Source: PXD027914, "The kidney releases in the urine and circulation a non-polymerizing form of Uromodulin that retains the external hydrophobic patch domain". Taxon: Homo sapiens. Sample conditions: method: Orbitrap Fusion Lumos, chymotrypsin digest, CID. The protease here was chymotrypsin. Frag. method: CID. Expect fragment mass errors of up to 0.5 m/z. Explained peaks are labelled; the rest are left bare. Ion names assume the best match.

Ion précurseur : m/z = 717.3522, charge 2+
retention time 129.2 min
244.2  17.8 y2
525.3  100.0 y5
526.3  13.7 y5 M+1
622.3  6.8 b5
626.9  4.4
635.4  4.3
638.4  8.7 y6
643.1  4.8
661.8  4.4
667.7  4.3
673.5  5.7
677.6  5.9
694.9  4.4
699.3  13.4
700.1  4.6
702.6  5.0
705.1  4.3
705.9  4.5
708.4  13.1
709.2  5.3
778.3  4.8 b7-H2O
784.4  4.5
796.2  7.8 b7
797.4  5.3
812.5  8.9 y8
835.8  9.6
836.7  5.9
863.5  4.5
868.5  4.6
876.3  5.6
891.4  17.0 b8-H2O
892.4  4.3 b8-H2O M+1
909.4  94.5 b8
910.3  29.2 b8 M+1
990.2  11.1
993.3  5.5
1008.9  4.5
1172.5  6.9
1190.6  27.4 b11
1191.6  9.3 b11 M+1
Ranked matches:
- LMDDFSSLPALPQ - high
Chemical formula: C64H100N14O21S
Mass error: -0.7 ppm
Intensity explained: 69%
Source protein: Collagen alpha-3(VI) chain (COL6A3, P12111)
Protein positions: 798-810
Organism: Homo sapiens
Neutral mass: 1432.690 Da
Residues the ladder does not order: L1-F5, P9-L11, P12-Q13